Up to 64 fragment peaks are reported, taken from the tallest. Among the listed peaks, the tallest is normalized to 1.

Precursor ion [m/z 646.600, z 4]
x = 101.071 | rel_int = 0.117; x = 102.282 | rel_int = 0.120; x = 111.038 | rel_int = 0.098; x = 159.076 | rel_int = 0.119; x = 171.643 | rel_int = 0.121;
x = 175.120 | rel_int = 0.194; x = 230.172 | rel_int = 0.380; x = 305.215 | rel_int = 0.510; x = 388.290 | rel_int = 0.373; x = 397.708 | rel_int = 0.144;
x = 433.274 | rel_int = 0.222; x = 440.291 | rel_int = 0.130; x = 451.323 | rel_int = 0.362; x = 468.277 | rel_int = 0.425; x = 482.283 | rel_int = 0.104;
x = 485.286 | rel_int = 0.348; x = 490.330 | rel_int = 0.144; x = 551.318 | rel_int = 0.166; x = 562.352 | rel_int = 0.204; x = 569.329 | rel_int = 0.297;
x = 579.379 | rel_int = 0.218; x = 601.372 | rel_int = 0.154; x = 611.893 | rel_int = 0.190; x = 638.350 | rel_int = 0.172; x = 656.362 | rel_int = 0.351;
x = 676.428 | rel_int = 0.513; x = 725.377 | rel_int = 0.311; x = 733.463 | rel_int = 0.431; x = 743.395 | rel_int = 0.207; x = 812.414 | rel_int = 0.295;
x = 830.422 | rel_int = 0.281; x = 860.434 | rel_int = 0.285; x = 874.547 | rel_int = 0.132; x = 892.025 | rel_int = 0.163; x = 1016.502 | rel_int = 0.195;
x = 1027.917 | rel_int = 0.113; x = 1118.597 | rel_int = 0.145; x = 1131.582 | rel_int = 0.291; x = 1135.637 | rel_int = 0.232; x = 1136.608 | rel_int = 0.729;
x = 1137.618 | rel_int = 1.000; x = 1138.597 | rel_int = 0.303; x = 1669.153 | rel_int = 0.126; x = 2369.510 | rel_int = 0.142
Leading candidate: [+304.2071]-YTSSSADSEEGK[+304.2071]GPQK[+304.2071] [99%]
Modified residues: a TMTpro tag on the N-terminus, a TMTpro tag on K12 and a TMTpro tag on K16
Monoisotopic mass: 2582.3646 Da
Intensity explained: 49%
Bond coverage: 11 of 15
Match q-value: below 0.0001
Source protein: Teneurin-4 (Tenm4, Q3UHK6)
Ions assigned: {"imm Q": 101.07, "SA internal": 159.08, "cleaved tag": 305.22, "a1": 440.29, "y1": 451.32, "b1": 468.28, "GK[+304.2071] internal": 490.33, "b2-H2O": 551.32, "y2-NH3": 562.35, "b2": 569.33, "y2": 579.38, "y6(2+)": 611.89, "b3-H2O": 638.35, "b3": 656.36, "y3": 676.43, "b4-H2O": 725.38, "y4": 733.46, "b4": 743.40, "b5-H2O": 812.41, "b5": 830.42, "b7": 1016.50}

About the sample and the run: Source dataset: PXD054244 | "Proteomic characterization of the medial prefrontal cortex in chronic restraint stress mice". The sample comes from Mus musculus. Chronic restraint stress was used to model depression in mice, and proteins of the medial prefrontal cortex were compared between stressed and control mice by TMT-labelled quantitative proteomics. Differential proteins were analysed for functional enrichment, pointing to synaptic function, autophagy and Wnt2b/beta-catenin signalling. The proteins had been digested by trypsin. The instrument in this experiment was Orbitrap Fusion Lumos.